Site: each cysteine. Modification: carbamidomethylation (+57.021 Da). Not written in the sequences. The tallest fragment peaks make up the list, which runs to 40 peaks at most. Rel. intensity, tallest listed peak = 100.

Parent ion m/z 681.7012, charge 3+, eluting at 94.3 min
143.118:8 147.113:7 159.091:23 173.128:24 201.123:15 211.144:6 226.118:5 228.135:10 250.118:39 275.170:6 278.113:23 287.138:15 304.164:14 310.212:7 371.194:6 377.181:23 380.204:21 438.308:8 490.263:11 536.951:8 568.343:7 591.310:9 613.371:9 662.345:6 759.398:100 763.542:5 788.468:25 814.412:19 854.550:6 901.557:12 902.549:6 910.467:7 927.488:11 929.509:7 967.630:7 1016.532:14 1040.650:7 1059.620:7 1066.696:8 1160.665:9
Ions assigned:
y1	147.113
y2	275.170
y4	490.263
y5	591.310
y6	662.345
y7	759.398
y7²⁺	380.204
y9	929.509
y10	1016.532
b2	228.135
b5	568.343
b7	814.412
b8	927.488
y7-H2O²⁺	371.194
b8-NH3	910.467
internal IP	211.144
Sequences that fit:
1. VQLNLMDLVSGIPATQSQK selected as M+1 0.90
Chemical formula: C88H152N24O29S
Matched intensity: 44%
Protein match: Laminin subunit beta-3 (LAMB3, Q13751)
Protein positions: 189-207

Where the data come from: The sample was obtained from Homo sapiens. Sample details: material: lung tissue; clinical group: lung adenocarcinoma tumor; method: nanoLC-MS/MS, Q Exactive Plus, data-dependent, label-free. Digestion protease: trypsin. Peptide fragmentation: HCD.